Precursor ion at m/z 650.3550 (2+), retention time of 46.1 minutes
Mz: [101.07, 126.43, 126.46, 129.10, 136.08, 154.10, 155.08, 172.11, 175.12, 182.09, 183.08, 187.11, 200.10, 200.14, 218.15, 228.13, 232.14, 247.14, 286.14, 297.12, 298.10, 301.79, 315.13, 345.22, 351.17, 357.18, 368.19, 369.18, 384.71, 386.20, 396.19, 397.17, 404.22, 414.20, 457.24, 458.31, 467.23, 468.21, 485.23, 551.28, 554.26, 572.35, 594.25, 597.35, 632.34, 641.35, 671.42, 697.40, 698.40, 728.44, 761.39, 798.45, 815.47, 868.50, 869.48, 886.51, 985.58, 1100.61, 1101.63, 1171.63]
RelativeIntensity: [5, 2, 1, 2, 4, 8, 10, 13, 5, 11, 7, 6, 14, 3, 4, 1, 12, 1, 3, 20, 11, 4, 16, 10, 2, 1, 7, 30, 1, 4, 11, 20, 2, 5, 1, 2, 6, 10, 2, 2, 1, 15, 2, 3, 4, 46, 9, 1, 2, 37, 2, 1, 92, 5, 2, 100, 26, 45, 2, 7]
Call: QADVASGVNILGR, probability 99%
Modified residues: none | Share of listed intensity explained: 84% | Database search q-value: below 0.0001 | Protein: Aminopeptidase (SMACR_00380, A0A8S8ZP02) | Protein positions: 101-113 | Precursor neutral mass: 1298.695 Da | Order not fixed by the main ion series: Q1-A2
Labelled peaks:
175.12 → y1
232.14 → y2
345.22 → y3
458.31 → y4
572.35 → y5
671.42 → y6
728.44 → y7
815.47 → y8
886.51 → y9
985.58 → y10
1100.61 → y11
200.10 → b2
315.13 → b3
414.20 → b4
485.23 → b5
798.45 → y8-NH3
868.50 → y9-H2O
869.48 → y9-NH3
182.09 → b2-H2O
183.08 → b2-NH3
297.12 → b3-H2O
298.10 → b3-NH3
396.19 → b4-H2O
397.17 → b4-NH3
467.23 → b5-H2O
468.21 → b5-NH3
554.26 → b6-H2O
101.07 → a1
172.11 → a2
386.20 → a4
457.24 → a5
641.35 → prec-H2O++
200.14 → int(NI-CO)
228.13 → int(NI)
286.14 → int(ADV)
357.18 → int(ADVA)

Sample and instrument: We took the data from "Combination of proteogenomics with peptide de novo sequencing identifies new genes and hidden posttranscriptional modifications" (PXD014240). The sample is from Sordaria macrospora. Conditions of this sample: strain: R19027 (wild type); genotype: wild type; genome: PRJNA391581; material: mycelium; time: 7 days; medium: BMM liquid medium; method: trypsin digestion, pH 8. Protein cleavage by trypsin.